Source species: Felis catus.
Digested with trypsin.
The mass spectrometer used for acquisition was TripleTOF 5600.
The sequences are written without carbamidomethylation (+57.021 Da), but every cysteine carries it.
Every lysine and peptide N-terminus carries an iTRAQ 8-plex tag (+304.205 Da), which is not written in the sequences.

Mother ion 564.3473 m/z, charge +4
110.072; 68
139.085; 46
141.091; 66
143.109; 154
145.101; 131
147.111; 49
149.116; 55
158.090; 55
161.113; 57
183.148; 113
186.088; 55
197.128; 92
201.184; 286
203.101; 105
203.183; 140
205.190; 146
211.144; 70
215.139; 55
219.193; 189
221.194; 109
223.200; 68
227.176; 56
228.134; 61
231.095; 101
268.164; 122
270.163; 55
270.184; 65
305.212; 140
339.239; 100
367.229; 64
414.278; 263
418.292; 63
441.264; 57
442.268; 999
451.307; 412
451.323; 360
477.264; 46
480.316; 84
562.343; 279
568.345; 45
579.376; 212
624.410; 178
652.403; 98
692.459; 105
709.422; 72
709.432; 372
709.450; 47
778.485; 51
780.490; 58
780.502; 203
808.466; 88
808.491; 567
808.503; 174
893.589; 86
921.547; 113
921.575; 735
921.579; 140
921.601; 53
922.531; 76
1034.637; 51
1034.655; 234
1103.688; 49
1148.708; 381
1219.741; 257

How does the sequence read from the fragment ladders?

Neutral mass 2253.360 Da (precursor m/z 564.3473, 4+).

Stepping through the y ions from the C-terminus, beginning from water plus a proton (19.018):
y1 451.323: +432.305 = K(+304.21)
y2 579.376: +128.053 = Q
y3 692.459: +113.083 = L/I
From the last y ion up to MH+: 1561.91 = residues left unassigned

b series, N-terminal end first, starting from the mass of a proton (1.007):
b1 442.268: +441.261 = H with the terminal +304.21
b3 652.403: +210.135 = maybe L/I + P; order not shown
b4 709.432: +57.029 = G
b5 808.503: +99.071 = V
b6 921.579: +113.076 = L/I
b7 1034.655: +113.076 = L/I
b8 1148.708: +114.053 = N
b9 1219.741: +71.033 = A

Joining the ladders at b 1219.741 and y 692.459: 343.17 = residues left unassigned

Combined: H[gap 210.135]GVLLNA[gap 343.17]LQK. These steps give only the mass of each gap. Any L could be I.

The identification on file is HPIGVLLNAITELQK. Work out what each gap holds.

210.135: PI, 210.137 by calculation
343.17: ITE, 343.174 by calculation
Whole peptide: calculated 2253.367 Da, measured 2253.360.

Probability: 0.99
Peak labels: y1 (451.323) | y2 (579.376) | y3 (692.459) | b1 (442.268) | b2(2+) (270.163) | b3 (652.403) | b4 (709.432) | b5 (808.503) | b6 (921.579) | b7 (1034.655) | b8 (1148.708) | b9 (1219.741) | y2-NH3 (562.343) | a1 (414.278) | a3 (624.410) | a5 (780.502) | a6 (893.589) | int PI-CO (183.148) | int NA (186.088) | int IT-H2O (197.128) | int TE-CO (203.101) | int PI (211.144) | int IT (215.139) | int LL (227.176) | int LN (228.134) | int TE (231.095) | int PIG (268.164) | int PIGVL (480.316) | imm(H) (110.072) | whole tag (305.212)